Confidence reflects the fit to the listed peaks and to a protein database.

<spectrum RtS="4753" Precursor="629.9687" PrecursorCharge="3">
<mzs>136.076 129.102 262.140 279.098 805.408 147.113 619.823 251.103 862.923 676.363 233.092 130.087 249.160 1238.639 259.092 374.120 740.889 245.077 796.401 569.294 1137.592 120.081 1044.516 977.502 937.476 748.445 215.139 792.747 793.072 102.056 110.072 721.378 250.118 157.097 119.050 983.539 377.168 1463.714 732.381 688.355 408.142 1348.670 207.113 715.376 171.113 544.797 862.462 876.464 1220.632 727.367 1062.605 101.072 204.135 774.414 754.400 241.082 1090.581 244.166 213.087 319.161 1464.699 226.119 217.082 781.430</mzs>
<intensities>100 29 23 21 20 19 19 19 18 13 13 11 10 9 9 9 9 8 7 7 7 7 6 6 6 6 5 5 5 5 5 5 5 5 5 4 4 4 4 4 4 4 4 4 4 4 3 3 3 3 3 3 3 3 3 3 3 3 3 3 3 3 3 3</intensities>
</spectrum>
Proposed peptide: YDEEITSLYRQLDDK (prob. 90%)
PTMs: none
Precursor mass error: -2.9 ppm
Share of listed intensity explained: 72%
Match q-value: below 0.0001
Measured neutral mass: 1886.884 Da
Assignments: imm(Q) 101.072, imm(E) 102.056, y1-18 129.102, y1-17 130.087, imm(Y) 136.076, y1 147.113, internal IT 215.139, internal DE-28 217.082, internal EE-18 241.082, internal DE 245.077, a2 251.103, internal EE 259.092, y2 262.140, b2 279.098, internal DEE 374.120, y3 377.168, b3 408.142, y9(2+) 569.294, y10(2+) 619.823, y11(2+) 676.363, y12-17(2+) 732.381, y12(2+) 740.889, y6 774.414, y13-18(2+) 796.401, y13(2+) 805.408, y14(2+) 862.923, y7 937.476, y9 1137.592, y10-18 1220.632, y10 1238.639

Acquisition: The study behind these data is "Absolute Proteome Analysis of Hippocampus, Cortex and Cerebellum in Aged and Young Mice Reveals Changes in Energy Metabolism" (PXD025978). Sample origin: Mus musculus. Sample details: strain: C57BL/10J; extract: SDS lysate, MED FASP LysC and trypsin digest. Protein cleavage by trypsin. Instrument: Q Exactive HF; fragmentation: HCD.